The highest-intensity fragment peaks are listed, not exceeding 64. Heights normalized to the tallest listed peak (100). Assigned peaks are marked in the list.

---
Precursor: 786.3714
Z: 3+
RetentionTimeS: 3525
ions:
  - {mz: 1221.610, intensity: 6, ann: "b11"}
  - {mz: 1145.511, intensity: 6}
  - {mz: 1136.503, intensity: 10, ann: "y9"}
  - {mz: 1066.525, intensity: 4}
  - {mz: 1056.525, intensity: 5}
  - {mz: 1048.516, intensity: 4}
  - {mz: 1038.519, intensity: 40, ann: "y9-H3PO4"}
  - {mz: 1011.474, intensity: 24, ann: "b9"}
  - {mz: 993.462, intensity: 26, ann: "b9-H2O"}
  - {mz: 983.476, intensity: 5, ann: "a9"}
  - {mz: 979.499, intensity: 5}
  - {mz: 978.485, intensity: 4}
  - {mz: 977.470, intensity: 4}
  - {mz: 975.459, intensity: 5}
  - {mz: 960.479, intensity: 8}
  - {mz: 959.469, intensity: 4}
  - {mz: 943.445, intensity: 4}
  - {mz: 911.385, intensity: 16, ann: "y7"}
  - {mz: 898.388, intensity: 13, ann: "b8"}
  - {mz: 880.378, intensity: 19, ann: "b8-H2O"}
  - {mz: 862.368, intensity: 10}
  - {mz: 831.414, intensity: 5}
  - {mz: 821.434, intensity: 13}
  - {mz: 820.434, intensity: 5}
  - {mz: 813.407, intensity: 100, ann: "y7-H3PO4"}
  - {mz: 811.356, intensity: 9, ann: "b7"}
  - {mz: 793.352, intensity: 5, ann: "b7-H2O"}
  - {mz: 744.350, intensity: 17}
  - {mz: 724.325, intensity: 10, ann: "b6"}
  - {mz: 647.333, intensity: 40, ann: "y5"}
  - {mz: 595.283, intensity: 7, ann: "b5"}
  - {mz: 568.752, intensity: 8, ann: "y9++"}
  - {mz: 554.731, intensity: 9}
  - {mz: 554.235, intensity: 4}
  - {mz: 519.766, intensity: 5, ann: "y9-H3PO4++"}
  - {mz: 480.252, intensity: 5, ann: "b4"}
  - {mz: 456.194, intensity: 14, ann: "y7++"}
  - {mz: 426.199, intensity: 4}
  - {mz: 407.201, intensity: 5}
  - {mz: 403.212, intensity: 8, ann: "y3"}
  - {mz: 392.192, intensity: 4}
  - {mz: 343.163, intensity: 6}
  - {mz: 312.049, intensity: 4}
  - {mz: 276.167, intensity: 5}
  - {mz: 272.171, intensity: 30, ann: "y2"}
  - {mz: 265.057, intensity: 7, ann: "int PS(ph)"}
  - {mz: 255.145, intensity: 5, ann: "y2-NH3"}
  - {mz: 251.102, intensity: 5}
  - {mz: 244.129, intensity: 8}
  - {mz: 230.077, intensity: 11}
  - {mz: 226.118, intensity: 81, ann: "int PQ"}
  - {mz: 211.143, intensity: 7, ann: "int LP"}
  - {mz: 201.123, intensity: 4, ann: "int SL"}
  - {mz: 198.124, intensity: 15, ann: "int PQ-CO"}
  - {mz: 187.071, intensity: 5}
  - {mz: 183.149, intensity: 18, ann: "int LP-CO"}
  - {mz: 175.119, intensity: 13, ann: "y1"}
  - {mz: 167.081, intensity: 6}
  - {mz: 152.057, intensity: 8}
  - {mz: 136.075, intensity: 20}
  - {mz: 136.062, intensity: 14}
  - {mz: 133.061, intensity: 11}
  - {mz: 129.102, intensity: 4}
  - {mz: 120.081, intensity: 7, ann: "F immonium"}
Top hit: LQTHDESSLPLPQPS(ph)PFMPR
Match probability: 99%
Modified residues: phosphorylation on S15; Theoretical neutral mass: 2356.0923 Da; Mass error: +0.0 ppm; Share of listed intensity explained: 70%; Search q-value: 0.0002; Organism: Mus musculus

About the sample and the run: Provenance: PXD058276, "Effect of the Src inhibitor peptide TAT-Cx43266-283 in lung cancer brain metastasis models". Taxon: Mus musculus. Conditions of this sample: extract: phosphopeptides (titanium dioxide enrichment). The protein sample was treated with trypsin for digestion. Note that the instrument was Q Exactive.